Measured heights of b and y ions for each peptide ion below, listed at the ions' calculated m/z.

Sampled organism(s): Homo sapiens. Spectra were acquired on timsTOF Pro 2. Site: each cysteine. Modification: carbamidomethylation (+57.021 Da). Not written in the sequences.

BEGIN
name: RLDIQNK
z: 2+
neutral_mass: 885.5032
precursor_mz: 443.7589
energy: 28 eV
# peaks
[261.16 23] "y2"
[270.19 23] "b2"
[385.22 100] "b3"
[389.21 24] "y3"
[498.30 45] "b4"
[502.30 15] "y4"
[617.33 12] "y5"
[626.36 53] "b5"
[730.41 6] "y6"
[740.40 18] "b6"
END

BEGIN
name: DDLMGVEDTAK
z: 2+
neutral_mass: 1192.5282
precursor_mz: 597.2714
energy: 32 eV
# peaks
[231.06 33] "b2"
[344.15 100] "b3"
[434.22 57] "y4"
[532.21 57] "b5"
[563.27 15] "y5"
[662.34 15] "y6"
[719.36 75] "y7"
[850.40 32] "y8"
END

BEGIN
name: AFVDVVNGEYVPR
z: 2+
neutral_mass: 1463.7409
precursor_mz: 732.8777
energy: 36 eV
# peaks
[219.11 49] "b2"
[272.17 60] "y2"
[318.18 13] "b3"
[371.24 25] "y3"
[433.21 33] "b4"
[532.28 100] "b5"
[534.30 26] "y4"
[631.34 6] "b6"
[663.35 32] "y5"
[720.37 41] "y6"
[745.39 12] "b7"
[802.41 13] "b8"
[834.41 38] "y7"
[931.45 23] "b9"
[933.48 43] "y8"
[1032.55 27] "y9"
[1147.57 23] "y10"
[1246.64 18] "y11"
END

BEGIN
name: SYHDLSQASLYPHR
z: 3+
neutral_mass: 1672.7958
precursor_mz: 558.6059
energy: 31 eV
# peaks
[251.10 22] "b2"
[312.18 21] "y2"
[343.19 28] "y5^2"
[388.16 17] "b3"
[409.23 41] "y3"
[416.19 24] "b7^2"
[451.70 20] "b8^2"
[503.19 35] "b4"
[572.29 100] "y4"
[616.27 25] "b5"
[633.29 28] "b11^2"
[685.38 29] "y5"
[703.30 30] "b6"
[712.36 24] "y12^2"
[772.41 27] "y6"
[793.89 28] "y13^2"
[831.36 6] "b7"
[843.45 18] "y7"
[902.40 15] "b8"
[989.43 11] "b9"
[1102.52 8] "b10"
END

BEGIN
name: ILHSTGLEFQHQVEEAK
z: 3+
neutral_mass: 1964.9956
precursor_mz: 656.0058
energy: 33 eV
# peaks
[218.15 59] "y2"
[347.19 21] "y3"
[364.23 100] "b3"
[420.71 77] "y7^2"
[451.27 24] "b4"
[476.24 56] "y4"
[484.74 55] "y8^2"
[552.31 22] "b5"
[558.28 54] "y9^2"
[575.30 47] "y5"
[609.34 42] "b6"
[679.34 24] "y11^2"
[696.36 55] "b12^2"
[703.36 23] "y6"
[707.85 45] "y12^2"
[722.42 13] "b7"
[745.89 57] "b13^2"
[758.38 42] "y13^2"
[801.89 58] "y14^2"
[810.41 60] "b14^2"
[840.42 55] "y7"
[851.46 42] "b8"
[870.42 49] "y15^2"
[874.93 42] "b15^2"
[910.45 27] "b16^2"
[926.96 45] "y16^2"
[968.48 42] "y8"
[1115.55 26] "y9"
END

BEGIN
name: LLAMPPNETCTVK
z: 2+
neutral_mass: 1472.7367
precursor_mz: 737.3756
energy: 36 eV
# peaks
[298.21 65] "b3"
[429.25 98] "b4"
[507.26 80] "y4"
[737.35 100] "y6"
[1045.50 45] "y9"
[1176.54 39] "y10"
END

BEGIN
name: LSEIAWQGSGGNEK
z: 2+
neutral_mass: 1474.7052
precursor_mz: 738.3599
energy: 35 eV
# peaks
[330.17 100] "b3"
[443.25 60] "b4"
[504.24 80] "y5"
[514.29 62] "b5"
[591.27 47] "y6"
[648.29 78] "y7"
[700.37 48] "b6"
[776.35 18] "y8"
[828.43 28] "b7"
[885.45 55] "b8"
[962.43 48] "y9"
[1033.47 48] "y10"
END

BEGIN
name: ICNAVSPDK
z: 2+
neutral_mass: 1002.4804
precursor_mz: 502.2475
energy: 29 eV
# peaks
[262.14 68] "y2"
[274.12 33] "b2"
[359.19 100] "y3"
[388.16 32] "b3"
[446.22 89] "y4"
[545.29 39] "y5"
[558.27 17] "b5"
[616.33 35] "y6"
[730.37 17] "y7"
[742.36 15] "b7"
[890.40 37] "y8"
END